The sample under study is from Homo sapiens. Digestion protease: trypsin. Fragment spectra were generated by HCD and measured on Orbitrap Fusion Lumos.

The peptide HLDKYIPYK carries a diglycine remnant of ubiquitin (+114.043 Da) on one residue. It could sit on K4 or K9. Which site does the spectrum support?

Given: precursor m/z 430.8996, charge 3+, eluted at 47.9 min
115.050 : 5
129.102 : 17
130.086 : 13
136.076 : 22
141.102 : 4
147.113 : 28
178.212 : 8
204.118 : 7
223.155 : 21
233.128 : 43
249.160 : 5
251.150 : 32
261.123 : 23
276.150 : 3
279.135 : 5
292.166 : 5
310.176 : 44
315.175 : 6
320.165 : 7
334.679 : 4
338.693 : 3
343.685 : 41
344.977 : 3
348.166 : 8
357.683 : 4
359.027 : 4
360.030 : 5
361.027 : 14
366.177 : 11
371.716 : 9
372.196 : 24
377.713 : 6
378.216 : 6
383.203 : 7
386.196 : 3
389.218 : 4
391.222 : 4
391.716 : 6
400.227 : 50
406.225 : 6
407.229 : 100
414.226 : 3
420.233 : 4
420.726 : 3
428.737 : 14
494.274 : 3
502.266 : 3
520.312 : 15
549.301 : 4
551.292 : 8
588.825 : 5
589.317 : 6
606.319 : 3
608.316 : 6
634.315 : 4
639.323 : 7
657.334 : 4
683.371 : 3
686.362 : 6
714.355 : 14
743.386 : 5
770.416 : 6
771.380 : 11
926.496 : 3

A modification at K4 accounts for y1 at 147.113, y2 at 310.176 and y3 at 407.229, whereas one at K9 does not. HLDK(+114.04)YIPYK, with K4 as the site.

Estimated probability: 99%
Interpreted peaks: 147.113 = y1, 310.176 = y2, 407.229 = y3, 204.118 = y3++, 520.312 = y4, 683.371 = y5, 251.150 = b2, 366.177 = b3, 608.316 = b4, 771.380 = b5, 386.196 = b5++, 129.102 = y1-H2O, 130.086 = y1-NH3, 292.166 = y2-H2O, 389.218 = y3-H2O, 348.166 = b3-H2O, 223.155 = a2, 743.386 = a5, 233.128 = int PY-CO, 261.123 = int PY, 634.315 = int LDK(+114.04)Y, 136.076 = imm. Y